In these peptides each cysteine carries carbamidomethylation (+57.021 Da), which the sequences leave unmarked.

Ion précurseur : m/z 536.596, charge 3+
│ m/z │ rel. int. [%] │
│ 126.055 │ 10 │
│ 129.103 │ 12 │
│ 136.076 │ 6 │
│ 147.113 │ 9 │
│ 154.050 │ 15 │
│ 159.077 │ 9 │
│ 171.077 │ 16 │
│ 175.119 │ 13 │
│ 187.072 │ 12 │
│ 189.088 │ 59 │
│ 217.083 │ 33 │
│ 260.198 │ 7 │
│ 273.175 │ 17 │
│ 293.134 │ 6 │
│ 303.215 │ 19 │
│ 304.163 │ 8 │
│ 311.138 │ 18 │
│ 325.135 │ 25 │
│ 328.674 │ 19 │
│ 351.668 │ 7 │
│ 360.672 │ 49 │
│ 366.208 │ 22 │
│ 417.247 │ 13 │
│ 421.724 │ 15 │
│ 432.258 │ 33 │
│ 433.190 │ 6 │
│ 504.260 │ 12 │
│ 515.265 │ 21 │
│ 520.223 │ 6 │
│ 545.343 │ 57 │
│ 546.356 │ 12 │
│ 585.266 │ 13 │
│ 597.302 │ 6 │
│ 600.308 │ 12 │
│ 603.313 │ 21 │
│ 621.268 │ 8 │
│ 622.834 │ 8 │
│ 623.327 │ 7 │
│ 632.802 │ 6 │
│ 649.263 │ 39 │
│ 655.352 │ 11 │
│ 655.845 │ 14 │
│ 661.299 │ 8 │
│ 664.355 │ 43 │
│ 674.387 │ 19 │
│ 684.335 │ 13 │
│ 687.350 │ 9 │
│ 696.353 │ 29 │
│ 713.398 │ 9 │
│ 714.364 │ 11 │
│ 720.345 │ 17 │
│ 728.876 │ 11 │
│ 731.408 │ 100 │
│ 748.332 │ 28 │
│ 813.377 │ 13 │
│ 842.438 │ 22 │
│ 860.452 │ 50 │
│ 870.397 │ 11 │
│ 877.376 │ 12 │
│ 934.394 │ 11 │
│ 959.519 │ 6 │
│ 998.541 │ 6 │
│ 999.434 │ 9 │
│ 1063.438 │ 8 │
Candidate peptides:
* SEM[+15.9949]REVEGELERK (prob. 99%)
PTMs: oxidation on M3
Elemental formula: C64H110N20O26S
Protein: Laminin subunit gamma-2 (LAMC2, Q13753)
Position in protein: 1051-1063
Species: Homo sapiens
Neutral mass: 1606.766 Da
Ion assignments:
| m/z | ion |
|---|---|
| 731.41 | y6 |
| 189.09 | a2 |
| 545.34 | y4 |
| 860.45 | y7 |
| 664.36 | y11-CH4SO++ |
| 649.26 | b5 |
| 217.08 | b2 |
| 432.26 | y3 |
| 696.35 | y11++ |
| 748.33 | b6 |
| 325.14 | b5++ |
| 842.44 | y7-H2O |
| 366.21 | y6++ |
| 515.27 | p-CH4SO+++ |
| 303.22 | y2 |
| 674.39 | y5 |
| 273.18 | y4++ |
| 421.72 | y7-H2O++ |
| 585.27 | b5-CH4SO |
| 684.34 | b6-CH4SO |
| 813.38 | b7-CH4SO |
| 129.10 | y1-H2O |
| 877.38 | b7 |
| 187.07 | int EG |
| 934.39 | b8 |
| 870.40 | b8-CH4SO |
| 687.35 | y11-H2O++ |
| 147.11 | y1 |
| 713.40 | y6-H2O |
| 159.08 | int EG-CO |
| 621.27 | a5 |
| 1063.44 | b9 |
| 622.83 | y10++ |
| 433.19 | int EM[+15.9949]R |
| 520.22 | b4 |
| 959.52 | y8 |

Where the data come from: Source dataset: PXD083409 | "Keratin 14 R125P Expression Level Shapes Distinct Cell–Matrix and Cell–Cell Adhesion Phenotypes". The sample was prepared from Homo sapiens. Conditions of this sample: material: integrin adhesion complexes from keratinocytes; time: 72 h culture; extract: DTBP-crosslinked integrin adhesion complex isolation, in-gel trypsin digestion. The proteins were cleaved with trypsin. Recorded on Q Exactive HF.